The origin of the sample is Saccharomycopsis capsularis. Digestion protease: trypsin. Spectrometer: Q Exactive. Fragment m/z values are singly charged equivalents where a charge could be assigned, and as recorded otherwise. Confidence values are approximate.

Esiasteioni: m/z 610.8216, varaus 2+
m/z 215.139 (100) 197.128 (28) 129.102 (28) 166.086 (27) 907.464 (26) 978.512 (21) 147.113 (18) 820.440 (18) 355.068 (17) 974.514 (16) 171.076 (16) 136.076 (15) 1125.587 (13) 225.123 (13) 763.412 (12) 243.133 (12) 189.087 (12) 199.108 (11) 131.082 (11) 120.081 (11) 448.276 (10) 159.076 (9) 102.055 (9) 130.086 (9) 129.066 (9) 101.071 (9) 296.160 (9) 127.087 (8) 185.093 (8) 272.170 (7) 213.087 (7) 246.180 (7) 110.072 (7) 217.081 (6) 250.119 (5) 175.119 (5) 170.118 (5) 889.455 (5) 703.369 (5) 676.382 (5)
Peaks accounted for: 147.113 (y1), 246.180 (y2), 448.276 (y4), 676.382 (y6), 763.412 (y7), 820.440 (y8), 907.464 (y9), 978.512 (y10), 243.133 (b2), 129.102 (y1-H2O), 130.086 (y1-NH3), 889.455 (y9-H2O), 225.123 (b2-H2O), 296.160 (b3-H2O), 102.055 (a1), 215.139 (a2), 131.082 (internal-AS-CO), 159.076 (internal-AS), 189.087 (internal-DT-CO), 217.081 (internal-DT)
What it could be:
* EIASGSLDTTVK (secure)
Calculated monoisotopic mass: 1219.6296 Da; Share of listed intensity explained: 60%; Backbone bonds with an ion: 8 of 11; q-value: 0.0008